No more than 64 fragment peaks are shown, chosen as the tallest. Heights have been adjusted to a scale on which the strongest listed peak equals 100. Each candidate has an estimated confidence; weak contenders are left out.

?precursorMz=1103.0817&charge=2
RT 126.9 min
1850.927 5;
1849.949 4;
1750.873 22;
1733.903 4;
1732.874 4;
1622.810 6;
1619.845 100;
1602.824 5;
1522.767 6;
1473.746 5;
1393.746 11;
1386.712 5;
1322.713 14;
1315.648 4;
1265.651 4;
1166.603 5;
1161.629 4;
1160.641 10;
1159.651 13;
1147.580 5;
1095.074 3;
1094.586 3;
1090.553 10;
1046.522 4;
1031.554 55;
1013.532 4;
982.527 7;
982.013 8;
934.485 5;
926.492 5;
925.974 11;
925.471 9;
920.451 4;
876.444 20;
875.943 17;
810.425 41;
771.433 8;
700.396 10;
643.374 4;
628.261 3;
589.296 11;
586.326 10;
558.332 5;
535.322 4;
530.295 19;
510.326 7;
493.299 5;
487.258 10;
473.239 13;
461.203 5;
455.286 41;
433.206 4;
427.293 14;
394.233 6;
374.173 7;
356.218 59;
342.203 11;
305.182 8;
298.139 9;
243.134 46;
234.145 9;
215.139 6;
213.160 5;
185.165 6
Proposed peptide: LEIVMPEAYKPYAGLGPAASK
ID confidence: 99%
Modified residues: none
Elemental formula: C102H161N23O29S
Theoretical neutral mass: 2204.1551 Da
Backbone bonds with an ion: 17 of 20
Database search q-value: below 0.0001
Species: Aquifex aeolicus
Residues whose order the peaks leave open: L1-E2, P17-A18, S20-K21
Fragment matches:
- 234.15: y2
- 305.18: y3
- 530.30: y6
- 643.37: y7
- 700.40: y8
- 771.43: y9
- 934.49: y10
- 1031.55: y11
- 1159.65: y12
- 1322.71: y13
- 1393.75: y14
- 1522.77: y15
- 1619.85: y16
- 810.43: y16^2
- 1750.87: y17
- 875.94: y17^2
- 1849.95: y18
- 925.47: y18^2
- 982.01: y19^2
- 243.13: b2
- 356.22: b3
- 455.29: b4
- 586.33: b5
- 1046.52: b9
- 1732.87: b16
- 1013.53: y11-H2O
- 1602.82: y16-NH3
- 215.14: a2
- 427.29: a4
- 558.33: a5
- 1094.59: parent-NH3^2
- 185.17: internal IV-CO
- 213.16: internal IV
- 298.14: internal PEA
- 342.20: internal EIV
- 461.20: internal PEAY
- 473.24: internal EIVM
- 589.30: internal PEAYK
- 876.44: y17^2 isotope
- 925.97: y18^2 isotope

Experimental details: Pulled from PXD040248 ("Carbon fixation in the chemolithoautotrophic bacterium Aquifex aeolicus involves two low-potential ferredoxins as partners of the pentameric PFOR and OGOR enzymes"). Sample species: Aquifex aeolicus. Enzymatic digestion was performed using trypsin. Fragmentation: HCD; instrument: Q Exactive.